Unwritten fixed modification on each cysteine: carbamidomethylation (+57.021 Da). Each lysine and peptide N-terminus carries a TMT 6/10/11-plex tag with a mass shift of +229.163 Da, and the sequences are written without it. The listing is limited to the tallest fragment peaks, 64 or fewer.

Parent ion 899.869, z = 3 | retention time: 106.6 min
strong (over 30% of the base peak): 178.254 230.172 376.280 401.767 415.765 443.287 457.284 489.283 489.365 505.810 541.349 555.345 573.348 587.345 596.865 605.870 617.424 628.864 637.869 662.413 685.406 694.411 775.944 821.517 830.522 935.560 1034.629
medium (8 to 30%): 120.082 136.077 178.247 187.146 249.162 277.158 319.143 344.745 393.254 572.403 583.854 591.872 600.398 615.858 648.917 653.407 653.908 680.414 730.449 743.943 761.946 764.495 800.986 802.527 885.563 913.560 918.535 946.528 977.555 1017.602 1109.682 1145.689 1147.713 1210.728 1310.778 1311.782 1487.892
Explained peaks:
  376.280 y1
  489.365 y2
  617.424 y3
  764.495 y4
  821.517 y5
  935.560 y6
  1034.629 y7
  1147.713 y8
  1310.778 y9
  830.522 b3
  415.765 b3(2+)
  977.555 b4
  489.283 b4(2+)
  587.345 b6(2+)
  637.869 b7(2+)
  694.411 b8(2+)
  775.944 b9(2+)
  600.398 y3-NH3
  918.535 y6-NH3
  1017.602 y7-NH3
  913.560 b4-CH4SO
  1109.682 b6-CH4SO
  1210.728 b7-CH4SO
  628.864 b7-H2O(2+)
  685.406 b8-H2O(2+)
  802.527 a3
  249.162 int IY-CO
  277.158 int IY
  319.143 int NGF
  120.082 Imm-F
  136.077 Imm-Y
  230.172 whole tag
  1311.782 y9 isotope
Top candidate: KENM[+15.9949]PVTIYLVNGFQLK, 99%
PTMs: oxidation on M4
Backbone bonds with an ion: 13 of 16
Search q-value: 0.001
From protein: RNA-binding protein Hfq (hfq, B8FWE3)
Measured neutral mass: 2696.585 Da

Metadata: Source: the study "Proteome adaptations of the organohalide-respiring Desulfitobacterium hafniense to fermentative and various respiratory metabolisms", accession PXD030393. The sample material stems from Desulfitobacterium hafniense DCB-2. Cleaved with trypsin. Spectra were acquired by HCD fragmentation; the instrument was Orbitrap Fusion Lumos.